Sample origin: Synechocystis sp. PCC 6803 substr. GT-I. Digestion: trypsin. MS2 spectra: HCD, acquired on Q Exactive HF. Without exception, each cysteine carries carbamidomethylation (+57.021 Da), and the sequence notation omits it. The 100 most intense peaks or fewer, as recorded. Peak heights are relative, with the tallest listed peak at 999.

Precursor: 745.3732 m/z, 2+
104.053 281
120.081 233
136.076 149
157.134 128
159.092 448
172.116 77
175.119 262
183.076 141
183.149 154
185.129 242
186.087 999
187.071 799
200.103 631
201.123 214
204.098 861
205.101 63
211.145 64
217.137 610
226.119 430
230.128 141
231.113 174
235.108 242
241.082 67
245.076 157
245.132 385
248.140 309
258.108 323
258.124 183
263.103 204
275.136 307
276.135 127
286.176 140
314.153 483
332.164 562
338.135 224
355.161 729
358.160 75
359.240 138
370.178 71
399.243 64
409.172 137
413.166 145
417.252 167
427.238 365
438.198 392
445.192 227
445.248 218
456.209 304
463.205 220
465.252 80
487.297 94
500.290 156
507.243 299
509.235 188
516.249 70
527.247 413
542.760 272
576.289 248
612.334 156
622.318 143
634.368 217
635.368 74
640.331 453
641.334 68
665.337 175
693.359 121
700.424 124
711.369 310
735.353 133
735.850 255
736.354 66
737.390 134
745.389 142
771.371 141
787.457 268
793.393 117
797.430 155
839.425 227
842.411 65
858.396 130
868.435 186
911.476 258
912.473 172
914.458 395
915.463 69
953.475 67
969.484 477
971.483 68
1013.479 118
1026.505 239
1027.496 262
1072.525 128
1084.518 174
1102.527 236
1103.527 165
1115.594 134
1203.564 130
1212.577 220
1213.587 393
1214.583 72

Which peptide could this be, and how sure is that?
MLSLMPQETALAQG [99%]

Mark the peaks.
104.053,imm. M
186.087,y(2)-18
187.071,y(2)-17
204.098,y(2)
205.101,y(2) M+1
217.137,a(2)
245.132,b(2)
258.108,y(3)-17
275.136,y(3)
286.176,int(TAL)
314.153,b(3)-18
332.164,b(3)
355.161,int(PQE)
417.252,a(4)
427.238,b(4)-18
445.248,b(4)
456.209,int(PQET)
527.247,int(PQETA)
576.289,b(5)
640.331,int(PQETAL)
641.334,int(PQETAL) M+1
914.458,y(9)
915.463,y(9) M+1
1013.479,b(9)-18
1027.496,y(10)-18
1084.518,b(10)-18
1102.527,b(10)
1103.527,b(10) M+1

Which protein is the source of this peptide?
Succinate--CoA ligase (sucC, P72927), residues 388 to 401.

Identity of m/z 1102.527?
The identity of the m/z 1102.527 peak is b(10): the first 10 residues (MLSLMPQETA), charge 1+.

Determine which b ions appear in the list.
b2, b3, b4, b5 and b10.

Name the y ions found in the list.
y2, y3 and y9.